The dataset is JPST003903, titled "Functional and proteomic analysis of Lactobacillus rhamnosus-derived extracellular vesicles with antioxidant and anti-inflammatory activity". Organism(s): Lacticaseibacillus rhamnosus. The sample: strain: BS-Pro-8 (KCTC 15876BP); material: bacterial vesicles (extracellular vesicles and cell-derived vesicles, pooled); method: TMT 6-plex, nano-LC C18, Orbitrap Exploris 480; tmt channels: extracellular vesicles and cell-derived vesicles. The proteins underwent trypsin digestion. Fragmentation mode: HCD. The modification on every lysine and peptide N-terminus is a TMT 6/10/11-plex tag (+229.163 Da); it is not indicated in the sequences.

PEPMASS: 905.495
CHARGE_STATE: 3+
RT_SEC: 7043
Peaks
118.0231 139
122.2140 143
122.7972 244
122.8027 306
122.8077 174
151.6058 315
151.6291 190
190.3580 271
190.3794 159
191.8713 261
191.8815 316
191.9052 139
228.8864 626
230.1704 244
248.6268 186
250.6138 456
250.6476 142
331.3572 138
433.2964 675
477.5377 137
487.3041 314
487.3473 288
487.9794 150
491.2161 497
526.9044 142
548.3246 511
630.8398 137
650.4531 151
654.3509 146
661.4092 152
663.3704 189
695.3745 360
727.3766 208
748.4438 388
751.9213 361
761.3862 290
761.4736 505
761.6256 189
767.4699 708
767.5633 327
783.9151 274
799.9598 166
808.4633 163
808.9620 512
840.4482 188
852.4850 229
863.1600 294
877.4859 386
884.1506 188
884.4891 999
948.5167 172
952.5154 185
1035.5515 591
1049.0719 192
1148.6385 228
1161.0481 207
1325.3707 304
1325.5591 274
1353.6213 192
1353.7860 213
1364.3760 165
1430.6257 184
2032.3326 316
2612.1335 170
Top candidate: LKGEM(ox)SEGM(ox)LLSAESLDGK (confidence 0.99)
Modifications: oxidation on M5 and oxidation on M9; Formula: C107[13C]12H203N24[15N]3O39S2; Calculated mass: 2713.4487 Da; Explained intensity: 22%; Bonds covered: 9 of 18; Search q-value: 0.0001; Species: Lacticaseibacillus rhamnosus
Labelled peaks: 433.2964 (y2), 1035.5515 (y8), 548.3246 (y3), 748.4438 (y5), 877.4859 (y6), 783.9151 (b10²⁺), 230.1704 (tag ion), 1148.6385 (y9), 727.3766 (b9²⁺), 840.4482 (b11²⁺), 948.5167 (y7), 661.4092 (y4)